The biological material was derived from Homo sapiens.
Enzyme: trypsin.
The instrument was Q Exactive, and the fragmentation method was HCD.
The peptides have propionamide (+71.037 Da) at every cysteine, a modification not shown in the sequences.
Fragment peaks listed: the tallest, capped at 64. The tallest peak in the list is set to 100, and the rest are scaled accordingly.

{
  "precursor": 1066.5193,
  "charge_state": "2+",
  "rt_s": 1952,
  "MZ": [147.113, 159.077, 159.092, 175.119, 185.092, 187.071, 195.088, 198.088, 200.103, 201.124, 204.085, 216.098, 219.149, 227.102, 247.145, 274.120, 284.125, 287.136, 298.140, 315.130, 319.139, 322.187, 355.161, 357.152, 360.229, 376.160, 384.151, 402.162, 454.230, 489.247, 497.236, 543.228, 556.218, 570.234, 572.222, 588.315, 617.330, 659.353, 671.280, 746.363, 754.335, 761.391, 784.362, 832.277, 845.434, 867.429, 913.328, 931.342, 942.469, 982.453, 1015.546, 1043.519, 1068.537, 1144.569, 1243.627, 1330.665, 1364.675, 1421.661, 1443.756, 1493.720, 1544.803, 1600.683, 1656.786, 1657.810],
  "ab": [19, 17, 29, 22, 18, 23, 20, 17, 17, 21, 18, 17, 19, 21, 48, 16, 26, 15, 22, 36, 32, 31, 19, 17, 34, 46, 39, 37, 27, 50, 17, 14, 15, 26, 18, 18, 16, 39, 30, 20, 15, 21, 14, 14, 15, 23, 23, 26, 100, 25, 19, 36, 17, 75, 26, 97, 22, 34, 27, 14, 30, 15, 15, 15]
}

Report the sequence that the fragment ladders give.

For precursor m/z 1066.5193 and charge 2+: neutral mass 2131.024 Da.

Reading from the C-terminal end, the y series starts at water plus a proton (19.018):
y2 319.139: +300.121 = possibly H + Y, or N + W (order not shown)
y3 376.160: +57.021 = G
y4 489.247: +113.087 = L/I
y5 588.315: +99.068 = V
y6 659.353: +71.038 = A
y 942.469: +283.116 = possibly P + W (order not shown)
y 1043.519: +101.050 = T
y 1144.569: +101.050 = T
y 1243.627: +99.058 = V
y 1330.665: +87.038 = S
y 1443.756: +113.091 = L/I
y 1544.803: +101.047 = T
Gap between the last y ion and the whole peptide (MH+): 587.23 = an open gap

Here is the b series, read from the N-terminus and starting from a proton (1.007):
b 187.071: +186.064 = possibly W, or A + D, or E + G (order not shown)
b 315.130: +128.059 = Q
b 402.162: +87.032 = S

Given the precursor mass, the b ion at 402.162 and the y ion at 1544.803 break bonds that are 186.07 apart: W

The steps fix [186.064 Da]QSWTLSVTT[283.116 Da]AVLG[300.121 Da], where a mass stands for residues that they leave open. Each L may be isoleucine.

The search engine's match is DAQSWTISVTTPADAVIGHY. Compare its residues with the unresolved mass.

DA weighs 186.064, for the gap of 186.064.
PAD weighs 283.117, for the gap of 283.116.
HY weighs 300.122, for the gap of 300.121.
Calculated mass 2131.022 Da; observed 2131.024 Da.

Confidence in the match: 99%
Labelled peaks: 319.14 [y2+ +HY]; 376.16 [y3+ +G]; 489.25 [y4+ +I]; 588.32 [y5+ +V]; 659.35 [y6+ +A]; 942.47 [y9+ +PAD]; 1043.52 [y10+ +T]; 1144.57 [y11+ +T]; 1243.63 [y12+ +V]; 1330.67 [y13+ +S]; 1443.76 [y14+ +I]; 1544.80 [y15+ +T]; 187.07 [b2+ +DA]; 315.13 [b3+ +Q]; 402.16 [b4+ +S]; 384.15 [b4-H2O+]; 570.23 [b5-H2O+]; 671.28 [b6-H2O+]; 784.36 [b7-H2O+]; 159.08 [a2+]; 287.14 [a3+]; 195.09 [int. GH]; 198.09 [int. QS-H2O]; 200.10 [int. AQ]; 201.12 [int. IS]; 216.10 [int. QS]; 274.12 [int. SW]; 284.13 [int. PAD]; 355.16 [int. PADA]; 454.23 [int. PADAV]; 159.09 [W immonium]